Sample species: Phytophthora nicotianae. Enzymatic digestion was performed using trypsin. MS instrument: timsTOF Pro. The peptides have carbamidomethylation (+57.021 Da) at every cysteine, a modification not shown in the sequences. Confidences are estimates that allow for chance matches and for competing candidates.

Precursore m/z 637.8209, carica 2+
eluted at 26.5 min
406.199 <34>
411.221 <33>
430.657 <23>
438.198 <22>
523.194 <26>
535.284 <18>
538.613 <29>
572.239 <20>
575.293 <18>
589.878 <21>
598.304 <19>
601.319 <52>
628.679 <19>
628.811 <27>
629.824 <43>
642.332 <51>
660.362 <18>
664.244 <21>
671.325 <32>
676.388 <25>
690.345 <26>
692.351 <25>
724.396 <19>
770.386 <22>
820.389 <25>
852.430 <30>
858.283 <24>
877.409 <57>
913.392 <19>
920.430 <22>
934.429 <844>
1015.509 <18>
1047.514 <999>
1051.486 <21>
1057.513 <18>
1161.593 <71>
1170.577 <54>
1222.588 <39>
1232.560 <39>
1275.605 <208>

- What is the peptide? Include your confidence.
  NIIGGEWVGDSK (prob. 99%)

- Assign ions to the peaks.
  1047.51 -> y10, 934.43 -> y9, 877.41 -> y8, 406.20 -> y4, 852.43 -> b8-NH3, 820.39 -> y7, 770.39 -> b7

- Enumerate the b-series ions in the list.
  b7.

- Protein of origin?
  Elicitor-like transglutaminase (L917_08268, W2LA28), residues 404 to 415 (other genes whose proteins hold it: 3).